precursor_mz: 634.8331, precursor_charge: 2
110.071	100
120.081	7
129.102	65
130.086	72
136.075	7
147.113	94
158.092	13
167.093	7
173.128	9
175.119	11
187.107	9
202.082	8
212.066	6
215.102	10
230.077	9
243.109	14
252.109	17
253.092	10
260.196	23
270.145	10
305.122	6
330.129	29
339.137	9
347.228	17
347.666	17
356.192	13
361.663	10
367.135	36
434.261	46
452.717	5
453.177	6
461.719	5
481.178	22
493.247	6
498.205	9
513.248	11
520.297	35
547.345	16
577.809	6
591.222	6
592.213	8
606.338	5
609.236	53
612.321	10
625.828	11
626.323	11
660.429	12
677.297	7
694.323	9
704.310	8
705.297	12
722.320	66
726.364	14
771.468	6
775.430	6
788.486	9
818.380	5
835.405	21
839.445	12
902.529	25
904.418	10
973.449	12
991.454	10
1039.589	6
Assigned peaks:
y1	147.113
y2	260.196
y3	347.228
y4	434.261
y5	547.345
y6	660.429
y7	788.486
y8	902.529
y9	1039.589
y9^2	520.297
y10^2	577.809
b2	230.077
b3	367.135
b4	481.178
b5	609.236
b5^2	305.122
b6	722.320
b6^2	361.663
b7	835.405
b8^2	461.719
y1-H2O	129.102
y1-NH3	130.086
b2-H2O	212.066
b5-H2O	591.222
b5-NH3	592.213
b6-H2O	704.310
b6-NH3	705.297
b7-NH3	818.380
b8-H2O	904.418
b8-H2O^2	452.717
b9-H2O	991.454
a2	202.082
a3	339.137
a6	694.323
parent-H2O^2	625.828
parent-NH3^2	626.323
NQ internal	243.109
HN internal	252.109
DH internal	253.092
NQL internal	356.192
HNQL internal	493.247
imm. H	110.071
Ranked matches:
1. [Carbamidomethyl]-GDHNQLISSIK: high
Modifications: carbamidomethylation on the N-terminus; Elemental formula: C53H89N17O19; Theoretical neutral mass: 1267.6521 Da; Error: -0.3 ppm; Cleavages seen: 10 of 10; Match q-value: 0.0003; Protein match: Hydroxyacylglutathione hydrolase GloC (gloC, P75849); Position in protein: 166-176

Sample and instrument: The origin of the sample is Escherichia coli. enzyme=trypsin. Spectra from Q Exactive, fragmentation method HCD.